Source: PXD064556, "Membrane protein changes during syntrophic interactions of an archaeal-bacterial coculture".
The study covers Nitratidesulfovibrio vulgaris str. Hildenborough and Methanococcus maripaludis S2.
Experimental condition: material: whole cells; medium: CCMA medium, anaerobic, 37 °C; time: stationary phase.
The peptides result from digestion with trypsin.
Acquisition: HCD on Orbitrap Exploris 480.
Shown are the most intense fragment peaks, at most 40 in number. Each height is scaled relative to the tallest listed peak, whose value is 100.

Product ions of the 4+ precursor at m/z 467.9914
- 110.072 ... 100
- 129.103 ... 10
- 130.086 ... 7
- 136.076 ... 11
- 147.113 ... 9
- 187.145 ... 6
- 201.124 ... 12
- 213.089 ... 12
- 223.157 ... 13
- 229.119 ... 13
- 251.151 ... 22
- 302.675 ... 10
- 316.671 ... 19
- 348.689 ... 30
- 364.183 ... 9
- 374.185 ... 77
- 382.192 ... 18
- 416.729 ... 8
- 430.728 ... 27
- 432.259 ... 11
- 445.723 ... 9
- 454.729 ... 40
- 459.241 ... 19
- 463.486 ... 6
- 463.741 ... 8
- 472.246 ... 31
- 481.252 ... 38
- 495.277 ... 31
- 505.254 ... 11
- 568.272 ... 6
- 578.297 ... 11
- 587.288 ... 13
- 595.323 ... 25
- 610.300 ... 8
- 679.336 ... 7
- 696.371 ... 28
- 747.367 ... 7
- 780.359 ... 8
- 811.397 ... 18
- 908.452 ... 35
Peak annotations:
- Imm-H, 110.072
- y1-H2O, 129.103
- y1-NH3, 130.086
- Imm-Y, 136.076
- y1, 147.113
- int(DL-CO), 201.124
- int(PD), 213.089
- a2, 223.157
- int(DL), 229.119
- b2, 251.151
- b5^2, 316.671
- y5^2, 348.689
- b3-H2O, 364.183
- b6^2, 374.185
- b3, 382.192
- b7^2, 430.728
- y3, 432.259
- y7-H2O^2, 445.723
- y7^2, 454.729
- parent-H2O^4, 463.486
- parent-H2O^4 M+1, 463.741
- b8-H2O^2, 472.246
- b8^2, 481.252
- b4, 495.277
- y8^2, 505.254
- y4-NH3, 578.297
- b10^2, 587.288
- y4, 595.323
- y10-H2O^2, 610.300
- y5, 696.371
- b6, 747.367
- y6, 811.397
- y7, 908.452
Likeliest peptide: HLMLHDLTPDTYREK (confidence 0.99)
Modifications: none | Formula: C82H129N23O25S | Theoretical neutral mass: 1867.9251 Da | Mass error: +6.1 ppm | Intensity explained: 92% | Cleavages seen: 12 of 14 | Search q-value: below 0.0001 | Protein match: Transcriptional regulator, putative (DVU_3080, Q726M6) | Species: Nitratidesulfovibrio vulgaris | Neutral mass: 1867.936 Da | Stretches of unproven order: H1-L2, R13-E14